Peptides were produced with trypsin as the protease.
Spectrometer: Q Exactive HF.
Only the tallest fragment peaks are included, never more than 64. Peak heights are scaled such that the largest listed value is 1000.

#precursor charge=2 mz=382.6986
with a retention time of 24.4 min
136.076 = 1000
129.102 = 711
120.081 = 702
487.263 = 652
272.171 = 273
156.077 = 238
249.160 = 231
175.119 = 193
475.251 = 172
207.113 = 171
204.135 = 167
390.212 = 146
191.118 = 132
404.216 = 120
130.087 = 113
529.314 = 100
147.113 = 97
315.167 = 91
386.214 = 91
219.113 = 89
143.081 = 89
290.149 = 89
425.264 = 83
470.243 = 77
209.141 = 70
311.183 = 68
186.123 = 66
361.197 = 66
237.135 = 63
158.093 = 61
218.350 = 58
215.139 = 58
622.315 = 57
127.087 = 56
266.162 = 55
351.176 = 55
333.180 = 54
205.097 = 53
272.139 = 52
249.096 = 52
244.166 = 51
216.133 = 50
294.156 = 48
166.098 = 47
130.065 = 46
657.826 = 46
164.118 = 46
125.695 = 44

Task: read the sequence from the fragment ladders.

Neutral mass 763.383 Da (precursor m/z 382.6986, 2+).

y series, C-terminal residue first, counted from water plus a proton (19.018):
y1 147.113: +128.095 = K
y2 204.135: +57.022 = G
y3 333.180: +129.045 = E
y4 404.216: +71.036 = A
y5 475.251: +71.035 = A
y6 622.315: +147.064 = F
From the final y ion to the full peptide (MH+): 142.07 = a mass that would fit A + A

b series, N-terminal residue first, counted from a proton (1.007):
b2 143.081: +142.074 = a mass that would fit A + A
b3 290.149: +147.068 = F

Sequence with mass gaps: <142.074>FAAEGK.

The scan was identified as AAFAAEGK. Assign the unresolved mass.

AA weighs 142.074, for the gap of 142.074.
Calculated mass 763.386 Da; observed 763.383 Da.

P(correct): 90%
Marked peaks: 120.081 (immonium F); 129.102 (y1-H2O); 130.087 (y1-NH3); 143.081 (b2); 147.113 (y1); 186.123 (y2-H2O); 204.135 (y2); 272.139 (b3-H2O); 290.149 (b3); 315.167 (y3-H2O); 333.180 (y3); 404.216 (y4); 475.251 (y5); 622.315 (y6)